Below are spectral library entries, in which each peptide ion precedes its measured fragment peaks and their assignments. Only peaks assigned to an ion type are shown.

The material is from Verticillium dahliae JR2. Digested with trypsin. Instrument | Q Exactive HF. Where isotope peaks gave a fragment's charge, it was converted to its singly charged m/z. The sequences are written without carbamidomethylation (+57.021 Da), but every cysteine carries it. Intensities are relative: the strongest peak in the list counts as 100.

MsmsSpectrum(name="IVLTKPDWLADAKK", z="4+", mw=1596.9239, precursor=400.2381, peakList={129.103: (100, "y1-H2O"), 130.086: (4, "y1-NH3"), 147.113: (11, "y1"), 159.091: (12, "W immonium"), 185.128: (3, "internal-LA"), 185.165: (50, "a2"), 187.143: (8, "internal-LT-CO"), 200.140: (17, "internal-AK"), 212.138: (2, "internal-TK-H2O"), 213.087: (11, "internal-PD"), 213.159: (15, "b2"), 215.141: (2, "internal-LT"), 230.150: (13, "internal-TK"), 257.197: (2, "y2-H2O"), 258.181: (2, "y2-NH3"), 275.207: (10, "y2"), 346.245: (17, "y3"), 461.272: (10, "y4"), 522.278: (2, "y9²⁺"), 532.308: (37, "y5"), 645.392: (8, "y6"), 698.314: (3, "internal-PDWLAD"), 831.473: (12, "y7"), 1043.547: (29, "y9")})
Certainty: almost certain

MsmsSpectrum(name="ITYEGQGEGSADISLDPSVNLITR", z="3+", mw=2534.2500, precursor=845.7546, peakList={175.119: (4, "y1"), 183.113: (2, "internal-IS-H2O"), 185.092: (3, "internal-PS"), 201.123: (10, "internal-IS"), 215.139: (3, "b2"), 228.134: (2, "internal-NL"), 276.167: (6, "y2"), 293.114: (2, "internal-YE"), 298.140: (2, "internal-DIS-H2O"), 316.150: (3, "internal-DIS"), 331.127: (2, "internal-GEGS"), 360.192: (2, "b3-H2O"), 450.270: (3, "y8²⁺"), 502.338: (2, "y4"), 507.244: (3, "b4"), 616.377: (8, "y5"), 692.323: (3, "b6"), 715.442: (6, "y6"), 802.475: (8, "y7"), 878.389: (2, "b8"), 899.532: (100, "y8"), 1014.558: (32, "y9"), 1127.639: (5, "y10"), 1208.500: (8, "b12"), 1214.660: (12, "y11")})
Certainty: almost certain